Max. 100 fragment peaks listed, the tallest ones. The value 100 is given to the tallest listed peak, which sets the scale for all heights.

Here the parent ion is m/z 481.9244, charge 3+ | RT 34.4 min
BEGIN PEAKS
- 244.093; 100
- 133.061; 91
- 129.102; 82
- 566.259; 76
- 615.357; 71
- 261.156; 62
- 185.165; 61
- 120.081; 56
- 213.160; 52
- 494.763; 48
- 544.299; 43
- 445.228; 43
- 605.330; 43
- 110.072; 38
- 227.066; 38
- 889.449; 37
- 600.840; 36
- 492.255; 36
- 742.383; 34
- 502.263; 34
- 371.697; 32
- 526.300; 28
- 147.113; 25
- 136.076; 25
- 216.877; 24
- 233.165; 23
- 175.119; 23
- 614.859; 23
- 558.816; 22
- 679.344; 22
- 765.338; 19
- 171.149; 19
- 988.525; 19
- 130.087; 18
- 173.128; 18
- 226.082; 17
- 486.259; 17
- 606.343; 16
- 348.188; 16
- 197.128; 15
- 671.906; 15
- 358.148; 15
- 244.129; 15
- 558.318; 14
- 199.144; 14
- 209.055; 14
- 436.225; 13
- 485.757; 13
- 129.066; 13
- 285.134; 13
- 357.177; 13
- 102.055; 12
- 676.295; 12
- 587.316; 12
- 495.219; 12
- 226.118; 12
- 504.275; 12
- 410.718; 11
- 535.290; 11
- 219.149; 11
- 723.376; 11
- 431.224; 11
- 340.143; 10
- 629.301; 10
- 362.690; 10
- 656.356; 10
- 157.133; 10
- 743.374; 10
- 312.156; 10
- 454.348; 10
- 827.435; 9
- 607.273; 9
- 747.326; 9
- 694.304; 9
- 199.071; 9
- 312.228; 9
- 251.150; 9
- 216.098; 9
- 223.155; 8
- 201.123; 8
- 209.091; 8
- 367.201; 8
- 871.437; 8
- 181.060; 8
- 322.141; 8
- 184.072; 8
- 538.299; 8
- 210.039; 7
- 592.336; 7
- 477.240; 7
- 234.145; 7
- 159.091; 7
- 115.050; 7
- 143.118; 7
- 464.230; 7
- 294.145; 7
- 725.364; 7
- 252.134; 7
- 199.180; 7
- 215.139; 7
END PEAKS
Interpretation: DQLVVFHTKDNK
ID confidence: secure
Mods: none
Chemical formula: C64H102N18O20
Intensity explained: 51%
Bond coverage: 9 of 11
Observed mass: 1442.751 Da
Order taken from the database: D1-Q2, K9-D10
Explained peaks: 147.113 y1, 261.156 y2, 504.275 y4, 605.330 y5, 742.383 y6, 371.697 y6^2, 889.449 y7, 445.228 y7^2, 988.525 y8, 494.763 y8^2, 544.299 y9^2, 600.840 y10^2, 244.093 b2, 357.177 b3, 129.102 y1-H2O, 130.087 y1-NH3, 244.129 y2-NH3, 587.316 y5-H2O, 725.364 y6-NH3, 362.690 y6-H2O^2, 871.437 y7-H2O, 436.225 y7-H2O^2, 485.757 y8-H2O^2, 535.290 y9-H2O^2, 592.336 y10-NH3^2, 656.356 y11-NH3^2, 226.082 b2-H2O, 227.066 b2-NH3, 216.098 a2, 171.149 int VV-CO, 185.165 int LV-CO, 199.144 int VV, 213.160 int LV, 285.134 int FH, 312.228 int LVV, 110.072 imm(H), 120.081 imm(F)
Apparently also in the isolation window: DKFTDSAIAM[+15.9949]NSK/3 at m/z 481.90, with 234.145 y2, 348.188 y3, 495.219 y4, 566.259 y5, 607.273 b5, 679.344 y6, 694.304 b6, 765.338 b7

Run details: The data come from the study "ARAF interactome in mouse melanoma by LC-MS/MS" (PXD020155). Sample from Mus musculus. Sample conditions: strain: NRAS-mutated mouse melanoma cells; material: cultured melanoma cells; medium: HAM F-12 with 10% fetal bovine serum; extract: anti-ARAF immunoprecipitation, on-bead tryptic digest. Enzymatic digestion was performed using trypsin. Instrument and fragmentation method: Q Exactive HF-X, HCD.